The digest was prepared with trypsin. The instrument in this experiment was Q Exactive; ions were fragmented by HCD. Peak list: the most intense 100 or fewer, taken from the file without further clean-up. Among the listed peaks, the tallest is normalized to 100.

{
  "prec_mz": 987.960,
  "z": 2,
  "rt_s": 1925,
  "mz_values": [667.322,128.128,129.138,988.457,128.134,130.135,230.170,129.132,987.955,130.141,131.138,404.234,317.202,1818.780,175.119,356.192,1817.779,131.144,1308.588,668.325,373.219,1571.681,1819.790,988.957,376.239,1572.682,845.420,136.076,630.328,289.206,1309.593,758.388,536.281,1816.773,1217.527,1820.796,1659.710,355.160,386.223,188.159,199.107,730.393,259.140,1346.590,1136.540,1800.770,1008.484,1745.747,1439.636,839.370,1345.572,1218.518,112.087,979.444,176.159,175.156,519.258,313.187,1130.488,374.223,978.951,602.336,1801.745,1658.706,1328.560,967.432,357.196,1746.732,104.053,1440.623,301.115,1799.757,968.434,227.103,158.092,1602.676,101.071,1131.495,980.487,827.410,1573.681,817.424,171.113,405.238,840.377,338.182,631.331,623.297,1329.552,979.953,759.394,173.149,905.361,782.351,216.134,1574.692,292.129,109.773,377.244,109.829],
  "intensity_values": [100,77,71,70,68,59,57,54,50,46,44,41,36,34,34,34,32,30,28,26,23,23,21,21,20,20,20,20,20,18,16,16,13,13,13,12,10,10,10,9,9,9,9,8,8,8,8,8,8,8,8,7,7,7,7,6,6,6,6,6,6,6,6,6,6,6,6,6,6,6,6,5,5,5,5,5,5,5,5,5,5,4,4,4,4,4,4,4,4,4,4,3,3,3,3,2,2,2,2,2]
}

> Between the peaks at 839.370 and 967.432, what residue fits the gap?
The residue mass of glutamine (Q) is 128.059, which matches the gap of 128.062.

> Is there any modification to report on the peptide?
Yes, the peptide has a TMT 6/10/11-plex tag on the N-terminus.

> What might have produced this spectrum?
1. (+229.16)-SSPEQSYQGDMYPTR | 99%

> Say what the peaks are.
| m/z | ion |
|---|---|
| 667.322 | y5 |
| 128.128 | tag reporter |
| 129.138 | tag reporter |
| 988.457 | precursor 2+ isotope |
| 128.134 | tag reporter |
| 130.135 | tag reporter |
| 230.170 | tag ion |
| 129.132 | tag reporter |
| 987.955 | precursor 2+ |
| 130.141 | tag reporter |
| 131.138 | tag reporter |
| 404.234 | b2 |
| 317.202 | b1 |
| 175.119 | y1 |
| 356.192 | y3-NH3 |
| 131.144 | tag reporter |
| 1308.588 | b10 |
| 668.325 | y5 isotope |
| 373.219 | y3 |
| 1571.681 | y13 |
| 988.957 | precursor 2+ 2nd isotope |
| 376.239 | a2 |
| 1572.682 | y13 isotope |
| 845.420 | b6 |
| 136.076 | imm(Y) |
| 630.328 | b4 |
| 289.206 | a1 |
| 1309.593 | b10 isotope |
| 758.388 | b5 |
| 536.281 | y4 |
| 1217.527 | y10 |
| 1659.710 | y14 isotope |
| 355.160 | internal PEQ |
| 386.223 | b2-H2O |
| 199.107 | internal PT |
| 730.393 | a5 |
| 259.140 | y2-NH3 |
| 1136.540 | b8 |
| 1008.484 | b7 |
| 1439.636 | b11 |
| 839.370 | y7 |
| 1345.572 | y11 |
| 112.087 | imm(R-NH3) |
| 979.444 | precursor-H2O 2+ isotope |
| 519.258 | y4-NH3 |
| 1130.488 | y9 |
| 374.223 | y3 isotope |
| 978.951 | precursor-H2O 2+ |
| 602.336 | a4 |
| 1658.706 | y14 |
| 1328.560 | y11-NH3 |
| 967.432 | y8 |
| 357.196 | y3-NH3 isotope |
| 104.053 | imm(M) |
| 301.115 | internal QGD |
| 968.434 | y8 isotope |
| 227.103 | internal PE |
| 158.092 | y1-NH3 |
| 1602.676 | b12 |
| 101.071 | imm(Q) |
| 1131.495 | y9 isotope |
| 980.487 | a7 |
| 827.410 | b6-H2O |
| 1573.681 | y13 2nd isotope |
| 817.424 | a6 |
| 171.113 | internal PT-CO |
| 405.238 | b2 isotope |
| 840.377 | y7 isotope |
| 631.331 | b4 isotope |
| 1329.552 | y11-NH3 isotope |
| 979.953 | precursor-H2O 2+ 2nd isotope |
| 759.394 | b5 isotope |
| 782.351 | y6 |
| 1574.692 | a12 |
| 292.129 | internal YQ |
| 377.244 | a2 isotope |

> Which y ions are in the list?
y1, y3, y4, y5, y6, y7, y8, y9, y10, y11, y13 and y14.